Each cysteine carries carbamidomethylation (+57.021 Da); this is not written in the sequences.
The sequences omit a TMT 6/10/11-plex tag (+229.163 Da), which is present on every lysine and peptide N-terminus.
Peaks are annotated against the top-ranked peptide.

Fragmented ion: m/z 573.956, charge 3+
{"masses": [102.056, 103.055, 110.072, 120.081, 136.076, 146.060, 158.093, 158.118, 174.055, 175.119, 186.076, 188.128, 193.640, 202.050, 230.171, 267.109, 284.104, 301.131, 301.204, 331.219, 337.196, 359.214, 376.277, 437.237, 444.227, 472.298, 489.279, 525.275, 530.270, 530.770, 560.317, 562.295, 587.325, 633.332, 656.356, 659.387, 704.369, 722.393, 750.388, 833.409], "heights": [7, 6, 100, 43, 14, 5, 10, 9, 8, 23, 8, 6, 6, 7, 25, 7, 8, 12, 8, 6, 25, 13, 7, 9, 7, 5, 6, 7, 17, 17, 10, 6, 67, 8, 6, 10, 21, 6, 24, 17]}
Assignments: 175.12 (y1); 562.30 (y5); 633.33 (y6); 704.37 (y7); 833.41 (y8); 359.21 (b1); 472.30 (b2); 587.33 (b3); 750.39 (b4); 444.23 (b5++); 158.09 (y1-NH3); 331.22 (a1); 722.39 (a4); 267.11 (internal HE); 301.13 (internal YH); 102.06 (imm(E)); 110.07 (imm(H)); 136.08 (imm(Y)); 230.17 (tag ion)
Interpretation: ELDYHEAASVNSR
Estimated confidence: 0.99
Theoretical neutral mass: 1718.8427 Da | Explained intensity: 62% | Bonds covered: 9 of 12 | Source protein: Alpha-actinin-3 (Actn3, O88990) | Position in protein: 476-488 | Taxon: Mus musculus | Precursor neutral mass: 1718.846 Da | Cleavage: one end was not made by the enzyme | Residues whose order the peaks leave open: S9-S12

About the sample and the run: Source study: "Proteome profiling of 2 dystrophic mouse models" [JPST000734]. The biological source of the sample is Mus musculus. Sample details: strain: C57BL/6 background; material: tibialis anterior muscle; health: mixed: healthy and Duchenne muscular dystrophy models; time: 80 weeks of age; multiplexed genotypes: wild type, mdx, mdx52 (3 mice each); fraction: IEF fraction 51. Proteolytic enzyme: trypsin. Mass spectrometer: Q Exactive. Fragmentation method: HCD.